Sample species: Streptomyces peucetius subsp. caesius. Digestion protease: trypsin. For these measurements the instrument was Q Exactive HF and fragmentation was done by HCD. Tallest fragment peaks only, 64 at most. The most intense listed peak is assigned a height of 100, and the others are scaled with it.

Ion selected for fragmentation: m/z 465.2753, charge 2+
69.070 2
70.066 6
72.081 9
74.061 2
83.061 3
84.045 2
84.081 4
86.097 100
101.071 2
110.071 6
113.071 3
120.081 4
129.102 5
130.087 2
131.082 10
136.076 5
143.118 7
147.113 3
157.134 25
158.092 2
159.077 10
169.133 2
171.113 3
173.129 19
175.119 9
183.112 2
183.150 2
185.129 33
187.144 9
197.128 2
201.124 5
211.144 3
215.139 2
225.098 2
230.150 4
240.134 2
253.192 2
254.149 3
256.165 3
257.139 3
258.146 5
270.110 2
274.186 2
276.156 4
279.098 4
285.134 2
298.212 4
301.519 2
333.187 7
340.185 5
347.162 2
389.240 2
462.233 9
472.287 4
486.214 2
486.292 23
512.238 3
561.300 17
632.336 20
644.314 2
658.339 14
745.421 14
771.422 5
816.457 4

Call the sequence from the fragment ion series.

Taking the precursor at m/z 465.2753 with its charge of 2+, we get a neutral mass of 928.536 Da.

y series, read from the C-terminus, starting from water plus a proton (19.018):
y1 175.119: +156.101 = R
y3 333.187: +158.068 = tentatively A + S, or G + T, order unknown
y4 462.233: +129.046 = E
y5 561.300: +99.067 = V
y6 632.336: +71.036 = A
y7 745.421: +113.085 = L/I
y8 816.457: +71.036 = A
Spacing between the final y ion and MH+: 113.09 = L/I

b series from the N-terminal end, starting value H+ (1.007):
b2 185.129: +184.122 = tentatively A + L/I, order unknown
b3 298.212: +113.083 = L/I

These singly charged ions give only part of the sequence: LALAVE{158.068}R. L = Leu or Ile.

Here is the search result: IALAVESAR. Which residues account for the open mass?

SA accounts for the 158.068 gap (calc. 158.069).
Whole peptide: calculated 928.534 Da, measured 928.536.

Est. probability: 0.99
Assignments:
ion	m/z
V immonium	72.081
E-H2O immonium	84.045
L/I immonium	86.097
internal SA-CO	131.082
internal AV-CO	143.118
a2	157.134
y1-NH3	158.092
internal SA	159.077
internal AV	171.113
y1	175.119
b2	185.129
internal ALA	256.165
b3	298.212
y3	333.187
y4	462.233
y5	561.300
y6	632.336
y7	745.421
y8	816.457